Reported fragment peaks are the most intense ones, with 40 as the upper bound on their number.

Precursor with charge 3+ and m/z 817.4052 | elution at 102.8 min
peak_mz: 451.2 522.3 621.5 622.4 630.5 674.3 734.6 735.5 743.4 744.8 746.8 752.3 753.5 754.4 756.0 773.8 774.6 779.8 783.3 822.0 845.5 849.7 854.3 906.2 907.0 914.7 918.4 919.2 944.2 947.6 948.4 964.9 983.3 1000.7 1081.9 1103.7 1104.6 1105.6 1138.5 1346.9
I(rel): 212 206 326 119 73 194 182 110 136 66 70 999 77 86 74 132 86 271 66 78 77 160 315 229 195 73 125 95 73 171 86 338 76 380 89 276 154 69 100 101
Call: [+43.0058]-AAGDEEQGFRPLDEASLVAYIR (0.80)
Peak assignments:
752.3	y13++
1000.7	b19++
964.9	b18++
621.5	y5
854.3	y15++
779.8	y21+++ or b14++
451.2	y3
522.3	y4
674.3	y12++
734.6	y6
918.4	y16++
622.4	y5 isotope
735.5	y6 isotope
1346.9	y12
1138.5	b21++
1081.9	b20++
756.0	y20+++
783.3	b8-H2O

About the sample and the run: Species in the dataset: Triticum aestivum and [Pennisetum] glaucum subsp. monodii. Recorded for this sample: extract: total protein, SDS-PAGE pre-fractionated, in-gel tryptic digest. Proteins were cut into peptides with trypsin. The peptide ions were fragmented by CID; the mass spectrometer was LTQ Orbitrap Elite. Fragment m/z values are accurate only to about 0.5.